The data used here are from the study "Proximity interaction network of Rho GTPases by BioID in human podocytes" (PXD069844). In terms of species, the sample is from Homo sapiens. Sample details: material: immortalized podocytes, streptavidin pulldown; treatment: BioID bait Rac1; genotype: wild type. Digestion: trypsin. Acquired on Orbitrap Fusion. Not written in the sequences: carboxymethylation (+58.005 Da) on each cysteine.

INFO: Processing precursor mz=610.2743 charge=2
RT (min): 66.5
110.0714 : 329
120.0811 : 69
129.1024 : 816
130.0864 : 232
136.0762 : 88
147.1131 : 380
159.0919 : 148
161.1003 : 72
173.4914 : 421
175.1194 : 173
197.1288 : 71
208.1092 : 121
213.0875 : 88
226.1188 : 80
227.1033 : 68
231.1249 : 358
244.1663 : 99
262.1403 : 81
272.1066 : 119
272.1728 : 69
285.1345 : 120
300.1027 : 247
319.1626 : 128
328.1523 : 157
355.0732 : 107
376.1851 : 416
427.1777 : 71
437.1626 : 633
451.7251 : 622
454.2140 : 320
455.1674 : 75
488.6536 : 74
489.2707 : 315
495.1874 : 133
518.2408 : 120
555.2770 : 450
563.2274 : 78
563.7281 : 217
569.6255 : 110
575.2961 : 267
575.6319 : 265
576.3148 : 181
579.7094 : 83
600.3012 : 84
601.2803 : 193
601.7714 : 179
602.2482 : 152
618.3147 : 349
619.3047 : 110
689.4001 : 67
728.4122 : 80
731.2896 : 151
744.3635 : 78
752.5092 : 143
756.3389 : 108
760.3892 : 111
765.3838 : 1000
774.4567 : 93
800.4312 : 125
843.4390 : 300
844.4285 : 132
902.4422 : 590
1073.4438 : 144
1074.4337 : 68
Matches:
#1 [Formyl]-CKHFELGGDK, 75%
#2 CK[Formyl]HFELGGDK, 10%
The doubt is over which residue is modified.
Measured neutral mass: 1218.534 Da
Peak annotations for the leading candidate:
* 147.1131 = y1 +K
* 262.1403 = y2 +D
* 319.1626 = y3 +G
* 376.1851 = y4 +G
* 489.2707 = y5 +L
* 618.3147 = y6 +E
* 765.3838 = y7 +F
* 902.4422 = y8 +H
* 451.7251 = y8++
* 602.2482 = b4
* 731.2896 = b5 +E
* 1073.4438 = b9
* 129.1024 = y1-H2O
* 130.0864 = y1-NH3
* 600.3012 = y6-H2O
* 300.1027 = b2-H2O
* 437.1626 = b3-H2O
* 427.1777 = a3
* 601.2803 = parent-H2O++
* 601.7714 = parent-NH3++
* 285.1345 = int(HF)
* 110.0714 = imm(H)
* 120.0811 = imm(F)